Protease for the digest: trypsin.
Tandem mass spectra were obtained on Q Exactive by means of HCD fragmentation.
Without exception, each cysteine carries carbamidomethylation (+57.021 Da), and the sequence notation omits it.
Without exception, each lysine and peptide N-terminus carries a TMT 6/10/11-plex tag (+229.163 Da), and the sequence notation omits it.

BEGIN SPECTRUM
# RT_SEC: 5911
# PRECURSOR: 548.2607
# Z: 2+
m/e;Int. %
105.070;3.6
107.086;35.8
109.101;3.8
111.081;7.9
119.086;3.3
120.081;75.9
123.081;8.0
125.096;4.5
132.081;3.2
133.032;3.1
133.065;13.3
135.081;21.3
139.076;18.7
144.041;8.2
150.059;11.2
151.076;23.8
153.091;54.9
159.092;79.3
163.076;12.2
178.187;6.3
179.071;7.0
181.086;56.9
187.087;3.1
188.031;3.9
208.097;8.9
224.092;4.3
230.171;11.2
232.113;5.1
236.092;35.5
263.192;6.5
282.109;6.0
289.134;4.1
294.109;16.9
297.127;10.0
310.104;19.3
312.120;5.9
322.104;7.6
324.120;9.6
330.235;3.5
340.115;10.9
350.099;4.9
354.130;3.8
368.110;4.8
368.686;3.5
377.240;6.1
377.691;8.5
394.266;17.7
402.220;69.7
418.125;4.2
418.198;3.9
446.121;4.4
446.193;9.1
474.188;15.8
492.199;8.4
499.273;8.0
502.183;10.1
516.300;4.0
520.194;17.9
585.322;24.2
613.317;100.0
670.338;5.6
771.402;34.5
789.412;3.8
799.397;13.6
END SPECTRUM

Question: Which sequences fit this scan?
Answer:
1. GDPNWFM, probability 90%

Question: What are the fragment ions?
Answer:
y1 150.059
y2 297.127
b2 402.220
b3 499.273
b4 613.317
b5 799.397
a4 585.322
a5 771.402
imm(F) 120.081
imm(W) 159.092
intact tag 230.171

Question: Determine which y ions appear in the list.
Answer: y1 and y2.

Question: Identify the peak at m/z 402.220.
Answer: Ion: b2. m/z: 402.220. Corresponds to the first 2 residues (GD), charge 1+.

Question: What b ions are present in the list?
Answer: b2, b3, b4 and b5.

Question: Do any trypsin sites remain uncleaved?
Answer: Missed cleavages: none.